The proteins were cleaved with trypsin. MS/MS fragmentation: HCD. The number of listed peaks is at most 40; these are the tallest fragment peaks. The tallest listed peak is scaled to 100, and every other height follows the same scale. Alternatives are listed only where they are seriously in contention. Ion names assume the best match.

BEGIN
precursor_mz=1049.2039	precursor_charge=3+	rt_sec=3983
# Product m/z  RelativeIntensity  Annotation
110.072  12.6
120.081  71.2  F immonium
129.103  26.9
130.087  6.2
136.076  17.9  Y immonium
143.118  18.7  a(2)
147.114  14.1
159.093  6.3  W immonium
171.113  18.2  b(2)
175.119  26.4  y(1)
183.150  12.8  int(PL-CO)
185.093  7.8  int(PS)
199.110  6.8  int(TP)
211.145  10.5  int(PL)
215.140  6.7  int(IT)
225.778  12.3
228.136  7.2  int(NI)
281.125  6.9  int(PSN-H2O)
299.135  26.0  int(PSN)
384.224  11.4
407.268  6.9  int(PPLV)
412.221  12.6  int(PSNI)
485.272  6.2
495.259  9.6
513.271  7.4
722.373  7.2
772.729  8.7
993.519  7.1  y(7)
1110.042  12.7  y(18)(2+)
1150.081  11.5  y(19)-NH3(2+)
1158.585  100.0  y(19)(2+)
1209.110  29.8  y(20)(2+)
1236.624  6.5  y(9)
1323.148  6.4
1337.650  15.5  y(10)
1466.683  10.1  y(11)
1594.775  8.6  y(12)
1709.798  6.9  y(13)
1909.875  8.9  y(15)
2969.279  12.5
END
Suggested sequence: GIFPSNITPPLVEADKETNEENYLLWR
Conf.: very likely
Modified residues: none; Precursor mass error: +4.2 ppm; Explained intensity: 77%; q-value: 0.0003; Measured neutral mass: 3144.590 Da; Stretches of unproven order: G1-I2, F3-I7, P10-V12, E13-A14, N19-E20, E21-W26